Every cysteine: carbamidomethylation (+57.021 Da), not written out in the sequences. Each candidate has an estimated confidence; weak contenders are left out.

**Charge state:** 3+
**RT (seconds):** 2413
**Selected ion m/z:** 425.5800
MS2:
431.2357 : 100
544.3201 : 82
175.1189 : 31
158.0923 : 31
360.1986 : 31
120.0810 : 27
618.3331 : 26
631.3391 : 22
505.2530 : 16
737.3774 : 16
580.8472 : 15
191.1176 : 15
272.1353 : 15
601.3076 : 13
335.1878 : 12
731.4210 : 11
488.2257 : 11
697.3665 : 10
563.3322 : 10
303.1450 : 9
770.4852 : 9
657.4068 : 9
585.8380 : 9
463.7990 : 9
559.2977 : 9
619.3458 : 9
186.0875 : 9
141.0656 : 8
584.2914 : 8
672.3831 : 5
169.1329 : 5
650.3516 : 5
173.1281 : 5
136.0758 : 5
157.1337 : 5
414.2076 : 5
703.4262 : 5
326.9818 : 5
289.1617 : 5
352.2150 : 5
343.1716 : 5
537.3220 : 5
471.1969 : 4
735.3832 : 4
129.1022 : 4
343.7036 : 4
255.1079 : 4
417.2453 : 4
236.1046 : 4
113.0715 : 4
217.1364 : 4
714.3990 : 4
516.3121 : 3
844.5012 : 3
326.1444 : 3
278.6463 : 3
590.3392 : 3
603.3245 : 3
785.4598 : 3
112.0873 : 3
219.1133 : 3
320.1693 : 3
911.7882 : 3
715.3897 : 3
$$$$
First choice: NAYRLILAANR [90%]
Molecular formula: C56H95N19O15
Matched intensity: 63%
Bond coverage: 10 of 10
Neutral mass: 1273.718 Da
Peak labels:
* 112.0873 = imm(R-NH3)
* 136.0758 = imm(Y)
* 158.0923 = a2
* 175.1189 = y1
* 186.0875 = b2
* 272.1353 = y2-NH3
* 289.1617 = y2
* 320.1693 = internal-YR
* 343.1716 = y3-NH3
* 360.1986 = y3
* 414.2076 = y4-NH3
* 431.2357 = y4
* 463.7990 = y8^2+
* 488.2257 = b4-NH3
* 505.2530 = b4
* 544.3201 = y5
* 580.8472 = y10^2+
* 590.3392 = a5
* 601.3076 = b5-NH3
* 618.3331 = b5
* 657.4068 = y6
* 703.4262 = a6
* 714.3990 = b6-NH3
* 731.4210 = b6
* 770.4852 = y7
* 844.5012 = b7

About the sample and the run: The sample was sourced from Homo sapiens. Digestion of the proteins employed trypsin. Method used for fragmentation: HCD.